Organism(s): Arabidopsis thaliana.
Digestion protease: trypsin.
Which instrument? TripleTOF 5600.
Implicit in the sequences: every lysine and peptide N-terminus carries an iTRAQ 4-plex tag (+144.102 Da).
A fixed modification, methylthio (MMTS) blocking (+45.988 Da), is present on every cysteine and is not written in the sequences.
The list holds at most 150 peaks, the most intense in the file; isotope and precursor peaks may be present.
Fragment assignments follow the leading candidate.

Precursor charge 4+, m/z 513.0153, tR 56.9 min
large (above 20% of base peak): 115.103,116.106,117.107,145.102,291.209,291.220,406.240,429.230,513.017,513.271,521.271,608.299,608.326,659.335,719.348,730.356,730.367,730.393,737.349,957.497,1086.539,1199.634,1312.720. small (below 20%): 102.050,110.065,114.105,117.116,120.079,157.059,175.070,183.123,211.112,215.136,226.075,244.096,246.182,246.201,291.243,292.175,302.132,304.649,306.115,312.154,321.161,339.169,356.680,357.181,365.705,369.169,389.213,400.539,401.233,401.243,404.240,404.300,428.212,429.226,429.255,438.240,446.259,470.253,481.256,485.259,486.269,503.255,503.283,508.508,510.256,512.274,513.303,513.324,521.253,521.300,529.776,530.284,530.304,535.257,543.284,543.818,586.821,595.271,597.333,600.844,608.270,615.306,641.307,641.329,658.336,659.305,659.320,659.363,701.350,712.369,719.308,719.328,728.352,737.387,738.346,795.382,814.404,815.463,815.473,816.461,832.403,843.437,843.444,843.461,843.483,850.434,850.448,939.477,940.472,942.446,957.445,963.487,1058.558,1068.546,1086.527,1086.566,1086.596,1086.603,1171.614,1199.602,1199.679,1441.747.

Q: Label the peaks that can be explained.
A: 291.220 (y_1 +K), 406.240 (y_2 +D), 521.271 (y_3 +D), 608.299 (y_4 +S), 304.649 (y_4++), 737.349 (y_5 +E), 369.169 (y_5++), 850.434 (y_6 +L), 292.175 (b_1 +F), 429.230 (b_2 +H), 530.284 (b_3 +T), 659.320 (b_4 +E), 730.367 (b_5 +A), 843.444 (b_6 +L), 957.497 (b_7 +N), 1086.539 (b_8 +E), 1199.634 (b_9 +L), 1312.720 (b_10 +L), 1441.747 (b_11 +E), 389.213 (y_2-NH3), 503.255 (y_3-H2O), 719.328 (y_5-H2O), 832.403 (y_6-H2O), 641.307 (b_4-H2O), 321.161 (b_4-H2O++), 356.680 (b_5-H2O++), 939.477 (b_7-H2O), 940.472 (b_7-NH3), 470.253 (b_7-H2O++), 535.257 (b_8-NH3++), 712.369 (b_11-H2O++), 401.243 (a_2), 508.508 (precursor-H2O++++), 513.017 (precursor++++), 428.212 (internal EALN), 485.259 (internal ELLE), 120.079 (Imm-F), 114.105 (reporter), 115.103 (reporter), 116.106 (reporter), 117.107 (reporter), 117.116 (reporter), 513.271 (precursor++++ M+1), 738.346 (y_5 M+1)

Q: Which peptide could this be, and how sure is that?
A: FHTEALNELLESDDK (0.99)

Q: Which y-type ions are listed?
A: y1, y2, y3, y4, y5 and y6.